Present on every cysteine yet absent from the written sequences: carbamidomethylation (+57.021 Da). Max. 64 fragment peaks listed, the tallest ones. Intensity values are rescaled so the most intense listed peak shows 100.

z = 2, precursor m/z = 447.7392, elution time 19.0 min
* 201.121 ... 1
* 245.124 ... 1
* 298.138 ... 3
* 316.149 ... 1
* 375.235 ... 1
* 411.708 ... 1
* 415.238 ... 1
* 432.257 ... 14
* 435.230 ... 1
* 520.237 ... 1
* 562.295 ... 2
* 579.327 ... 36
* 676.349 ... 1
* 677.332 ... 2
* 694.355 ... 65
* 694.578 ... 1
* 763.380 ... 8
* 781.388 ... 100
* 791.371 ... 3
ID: LSDFGLSR
Match confidence: medium
Other candidates: LSDFGISR (very low)
Identified fragments, taking the likeliest candidate:
- 201.12: b2
- 245.12: y2-NH3
- 298.14: b3-H2O
- 316.15: b3
- 375.24: y3
- 415.24: y4-NH3
- 432.26: y4
- 520.24: b5
- 562.30: y5-NH3
- 579.33: y5
- 676.35: y6-H2O
- 677.33: y6-NH3
- 694.36: y6
- 763.38: y7-H2O
- 781.39: y7

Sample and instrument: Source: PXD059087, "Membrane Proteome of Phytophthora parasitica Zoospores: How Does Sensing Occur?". Organism: Phytophthora nicotianae. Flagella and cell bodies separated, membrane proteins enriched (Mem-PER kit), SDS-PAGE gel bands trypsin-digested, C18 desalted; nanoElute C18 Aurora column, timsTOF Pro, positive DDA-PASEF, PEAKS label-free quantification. Experimental condition: material: zoospore flagella membrane fraction; time: zoospore stage; medium: V8 liquid medium, then 2% water agar for 7 days, zoospores released in water; extract: membrane-enriched (Mem-PER), SDS-PAGE gel band in-gel tryptic digest. Digestion of the proteins employed trypsin. Acquisition was done on timsTOF Pro.